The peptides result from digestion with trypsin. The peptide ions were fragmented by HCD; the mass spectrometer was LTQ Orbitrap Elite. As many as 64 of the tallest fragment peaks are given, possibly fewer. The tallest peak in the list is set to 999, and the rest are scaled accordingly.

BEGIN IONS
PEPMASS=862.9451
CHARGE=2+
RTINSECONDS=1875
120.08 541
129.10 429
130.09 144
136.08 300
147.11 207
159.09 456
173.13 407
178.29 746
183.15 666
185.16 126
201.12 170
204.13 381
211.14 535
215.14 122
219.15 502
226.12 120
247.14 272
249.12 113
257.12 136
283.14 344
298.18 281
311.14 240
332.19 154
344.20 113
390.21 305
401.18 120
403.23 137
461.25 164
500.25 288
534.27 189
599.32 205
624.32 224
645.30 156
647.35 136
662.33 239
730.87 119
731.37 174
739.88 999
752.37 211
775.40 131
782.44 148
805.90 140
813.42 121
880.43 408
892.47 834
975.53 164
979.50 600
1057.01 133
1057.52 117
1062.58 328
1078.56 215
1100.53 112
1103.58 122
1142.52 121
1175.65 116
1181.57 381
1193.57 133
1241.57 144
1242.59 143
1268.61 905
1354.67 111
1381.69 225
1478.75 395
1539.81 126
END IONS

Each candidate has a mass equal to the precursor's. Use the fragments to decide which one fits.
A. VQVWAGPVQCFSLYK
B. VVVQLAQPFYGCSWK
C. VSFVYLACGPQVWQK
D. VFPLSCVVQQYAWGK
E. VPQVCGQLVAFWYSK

D, peptide VFPLSCVVQQYAWGK. A count of matched b and y ions gives 2 for A, 2 for B, 3 for C, 17 for D and 2 for E.

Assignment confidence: confident
Peak identities:
- 120.08: immonium F
- 129.10: y1-H2O
- 130.09: y1-NH3
- 136.08: immonium Y
- 147.11: y1
- 159.09: immonium W
- 173.13: int LS-CO
- 183.15: int PL-CO
- 201.12: int LS
- 204.13: y2
- 211.14: int PL
- 219.15: a2
- 247.14: b2
- 257.12: int QQ
- 298.18: int PLS
- 344.20: b3
- 390.21: y3
- 401.18: int PLSC
- 461.25: y4
- 500.25: int PLSCV
- 599.32: int PLSCVV
- 624.32: y5
- 730.87: y13-H2O^2
- 731.37: y13-NH3^2
- 739.88: y13^2
- 752.37: y6
- 813.42: y14^2
- 880.43: y7
- 979.50: y8
- 1078.56: y9
- 1181.57: y10
- 1268.61: y11
- 1381.69: y12
- 1478.75: y13